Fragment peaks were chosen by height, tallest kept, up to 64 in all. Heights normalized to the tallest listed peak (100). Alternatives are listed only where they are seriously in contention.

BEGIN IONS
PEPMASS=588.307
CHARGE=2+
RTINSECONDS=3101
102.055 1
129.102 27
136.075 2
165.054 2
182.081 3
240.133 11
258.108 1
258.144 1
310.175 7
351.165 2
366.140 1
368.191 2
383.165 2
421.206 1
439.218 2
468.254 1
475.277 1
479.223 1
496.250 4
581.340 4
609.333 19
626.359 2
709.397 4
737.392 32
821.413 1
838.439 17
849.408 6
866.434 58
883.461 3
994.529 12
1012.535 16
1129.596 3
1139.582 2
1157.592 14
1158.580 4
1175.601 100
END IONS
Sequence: (pyro)-QDRLLQEKY (near certain)
PTMs: cyclisation to pyroglutamate on the N-terminus
Calculated mass: 1174.5982 Da
Matched intensity: 79%
Bonds covered: 7 of 8
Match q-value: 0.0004
Protein match: LIM domain only protein 7 (LMO7, Q8WWI1)
Neutral mass: 1174.599 Da
Annotated peaks:
182.08: y1
310.18: y2
439.22: y3
475.28: y7^2
383.17: b3
496.25: b4
609.33: b5
737.39: b6
866.43: b7
994.53: b8
421.21: y3-H2O
366.14: b3-NH3
479.22: b4-NH3
849.41: b7-NH3
468.25: a4
581.34: a5
709.40: a6
838.44: a7
1175.60: precursor
240.13: internal-EK-H2O
258.11: internal-QE
258.14: internal-EK
102.06: immonium E
136.08: immonium Y

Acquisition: Conditions of this sample: organism: Homo sapiens infected with Mycobacterium bovis BCG; strain: THP-1; material: macrophage-like cells (PMA-differentiated); treatment: infection with BCG-GFP; extract: HLA class I-bound peptides (W6/32 immunoprecipitation); fraction: pooled odd HPLC fractions. There was no protease digestion in this experiment. The instrument in this experiment was Orbitrap Fusion Lumos.